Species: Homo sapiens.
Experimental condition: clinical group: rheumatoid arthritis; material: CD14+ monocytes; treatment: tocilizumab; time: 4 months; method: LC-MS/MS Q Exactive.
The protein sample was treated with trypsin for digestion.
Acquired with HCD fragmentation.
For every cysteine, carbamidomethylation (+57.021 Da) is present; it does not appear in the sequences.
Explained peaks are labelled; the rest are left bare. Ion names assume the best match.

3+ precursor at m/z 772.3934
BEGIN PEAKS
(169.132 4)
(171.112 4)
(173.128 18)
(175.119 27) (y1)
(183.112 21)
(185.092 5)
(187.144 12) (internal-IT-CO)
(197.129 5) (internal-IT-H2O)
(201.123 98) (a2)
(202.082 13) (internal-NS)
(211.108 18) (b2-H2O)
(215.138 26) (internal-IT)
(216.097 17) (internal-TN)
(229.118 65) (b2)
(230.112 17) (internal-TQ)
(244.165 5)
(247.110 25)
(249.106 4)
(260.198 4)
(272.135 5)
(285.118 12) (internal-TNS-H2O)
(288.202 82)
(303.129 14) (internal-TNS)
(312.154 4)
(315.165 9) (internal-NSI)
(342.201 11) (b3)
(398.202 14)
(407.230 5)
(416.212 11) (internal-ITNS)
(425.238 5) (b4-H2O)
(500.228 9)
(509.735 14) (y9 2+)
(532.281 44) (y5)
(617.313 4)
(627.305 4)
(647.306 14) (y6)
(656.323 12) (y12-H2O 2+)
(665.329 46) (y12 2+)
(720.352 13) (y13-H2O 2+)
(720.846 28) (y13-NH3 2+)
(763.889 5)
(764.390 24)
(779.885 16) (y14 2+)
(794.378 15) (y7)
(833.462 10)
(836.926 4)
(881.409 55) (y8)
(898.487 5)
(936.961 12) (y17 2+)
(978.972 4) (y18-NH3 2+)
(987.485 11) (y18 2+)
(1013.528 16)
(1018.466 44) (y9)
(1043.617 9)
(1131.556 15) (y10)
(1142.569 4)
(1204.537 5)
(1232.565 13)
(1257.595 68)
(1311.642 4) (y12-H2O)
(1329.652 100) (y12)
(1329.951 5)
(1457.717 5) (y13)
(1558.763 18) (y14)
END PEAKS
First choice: EVITNSITQPTLHSFDAAQSR
Estimated probability: 99%
Other possibilities: nothing close
Formula: C99H159N29O35
Precursor mass error: +1.3 ppm
Measured neutral mass: 2314.158 Da